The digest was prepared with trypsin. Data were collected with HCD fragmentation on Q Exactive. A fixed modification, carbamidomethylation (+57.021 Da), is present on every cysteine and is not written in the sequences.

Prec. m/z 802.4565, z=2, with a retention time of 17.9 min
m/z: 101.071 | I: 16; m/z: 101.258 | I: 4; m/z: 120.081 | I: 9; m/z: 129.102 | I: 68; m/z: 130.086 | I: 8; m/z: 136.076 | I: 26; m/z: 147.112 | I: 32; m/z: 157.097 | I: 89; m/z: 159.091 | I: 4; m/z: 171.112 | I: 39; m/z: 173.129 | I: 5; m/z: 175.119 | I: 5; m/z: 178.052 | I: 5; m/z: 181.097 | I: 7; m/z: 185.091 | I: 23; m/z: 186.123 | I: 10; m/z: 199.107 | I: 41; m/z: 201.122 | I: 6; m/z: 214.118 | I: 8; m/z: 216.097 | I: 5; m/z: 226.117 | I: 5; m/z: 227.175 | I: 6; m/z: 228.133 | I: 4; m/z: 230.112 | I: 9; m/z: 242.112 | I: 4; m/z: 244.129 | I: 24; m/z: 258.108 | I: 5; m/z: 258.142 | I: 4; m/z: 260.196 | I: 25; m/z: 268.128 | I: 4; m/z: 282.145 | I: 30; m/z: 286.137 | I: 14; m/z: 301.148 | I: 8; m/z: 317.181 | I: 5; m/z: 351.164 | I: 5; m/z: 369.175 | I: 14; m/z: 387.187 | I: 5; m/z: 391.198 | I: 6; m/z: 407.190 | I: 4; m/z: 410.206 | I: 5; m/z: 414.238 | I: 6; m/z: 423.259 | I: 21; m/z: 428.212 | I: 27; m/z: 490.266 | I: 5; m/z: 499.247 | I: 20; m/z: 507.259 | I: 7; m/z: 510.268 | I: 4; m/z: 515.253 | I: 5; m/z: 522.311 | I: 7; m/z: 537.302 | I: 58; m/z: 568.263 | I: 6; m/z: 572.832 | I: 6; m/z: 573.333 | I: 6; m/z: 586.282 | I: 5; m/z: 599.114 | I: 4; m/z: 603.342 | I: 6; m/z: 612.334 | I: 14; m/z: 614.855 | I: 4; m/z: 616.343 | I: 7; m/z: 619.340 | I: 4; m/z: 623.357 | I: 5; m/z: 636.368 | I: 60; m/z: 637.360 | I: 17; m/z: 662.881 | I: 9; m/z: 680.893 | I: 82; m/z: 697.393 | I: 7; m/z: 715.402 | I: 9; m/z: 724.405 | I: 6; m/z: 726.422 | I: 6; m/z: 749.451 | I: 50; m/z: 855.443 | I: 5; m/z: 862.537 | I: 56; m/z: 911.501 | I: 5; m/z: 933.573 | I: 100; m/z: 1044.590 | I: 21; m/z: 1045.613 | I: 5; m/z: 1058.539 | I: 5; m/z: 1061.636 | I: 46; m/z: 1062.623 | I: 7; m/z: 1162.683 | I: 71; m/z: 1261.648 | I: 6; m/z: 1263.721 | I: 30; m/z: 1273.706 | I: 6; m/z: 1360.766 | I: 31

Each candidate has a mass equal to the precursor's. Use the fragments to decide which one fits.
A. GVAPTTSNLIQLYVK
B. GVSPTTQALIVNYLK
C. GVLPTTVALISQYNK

Choose B, GVSPTTQALIVNYLK.

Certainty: 0.99
Annotation:
933.573	y8
157.097	b2
680.893	y12 2+
1162.683	y10
129.102	a2
636.368	y5
537.302	y4
862.537	y7
749.451	y6
1061.636	y9
199.107	internal-PT
171.112	internal-PT-CO
147.112	y1
1360.766	y12
1263.721	y11
428.212	internal-PTTQ
136.076	imm(Y)
260.196	y2
244.129	b3
185.091	internal-SP
423.259	y3
1044.590	y9-NH3
499.247	internal-PTTQA
101.071	imm(Q)
612.334	internal-PTTQAL
286.137	internal-SPT
186.123	internal-VN-CO
715.402	y13-H2O 2+
230.112	internal-TQ
214.118	internal-VN
301.148	internal-TQA
130.086	y1-NH3
181.097	internal-PT-H2O
724.405	y13 2+
573.333	y10-NH3 2+
227.175	internal-LI
572.832	y10-H2O 2+
391.198	internal-NYL
226.117	b3-H2O
623.357	y11-H2O 2+
855.443	b9
387.187	internal-SPTT
490.266	internal-IVNY
619.340	y5-NH3
268.128	internal-SPT-H2O